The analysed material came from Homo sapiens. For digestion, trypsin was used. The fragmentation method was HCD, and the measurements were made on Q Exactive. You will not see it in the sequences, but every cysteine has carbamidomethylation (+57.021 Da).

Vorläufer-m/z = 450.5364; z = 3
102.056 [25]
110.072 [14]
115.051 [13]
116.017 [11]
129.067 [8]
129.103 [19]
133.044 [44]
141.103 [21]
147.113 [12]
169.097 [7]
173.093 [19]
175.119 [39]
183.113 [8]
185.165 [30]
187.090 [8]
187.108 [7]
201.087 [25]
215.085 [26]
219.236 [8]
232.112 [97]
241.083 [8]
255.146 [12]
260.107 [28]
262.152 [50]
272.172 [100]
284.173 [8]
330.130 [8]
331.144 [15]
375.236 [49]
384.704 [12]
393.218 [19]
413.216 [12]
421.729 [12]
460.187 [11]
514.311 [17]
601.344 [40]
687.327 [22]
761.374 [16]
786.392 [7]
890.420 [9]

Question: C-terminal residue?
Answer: It is arginine (R).

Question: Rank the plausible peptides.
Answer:
  CVAEECSK(+114.04)PR: very strong, 99%

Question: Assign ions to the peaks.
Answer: 272.172 (y_2), 232.112 (a_2), 133.044 (a_1), 601.344 (y_4), 175.119 (y_1), 260.107 (b_2), 102.056 (imm(E)), 201.087 (internal AE), 173.093 (internal AE-CO), 514.311 (y_3), 761.374 (y_5), 331.144 (b_3), 255.146 (y_2-NH3), 460.187 (b_4), 890.420 (y_6), 330.130 (internal AEE)

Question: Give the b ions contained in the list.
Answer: b2, b3 and b4.

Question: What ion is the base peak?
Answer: That peak, m/z 272.172, is y_2: the last 2 residues (PR), charge 1+.

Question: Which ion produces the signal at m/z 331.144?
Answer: m/z 331.144 is assigned as b_3, that is, the first 3 residues (CVA), charge 1+.

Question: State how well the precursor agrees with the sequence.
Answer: The expected m/z is 450.5361, making the error +0.7 ppm.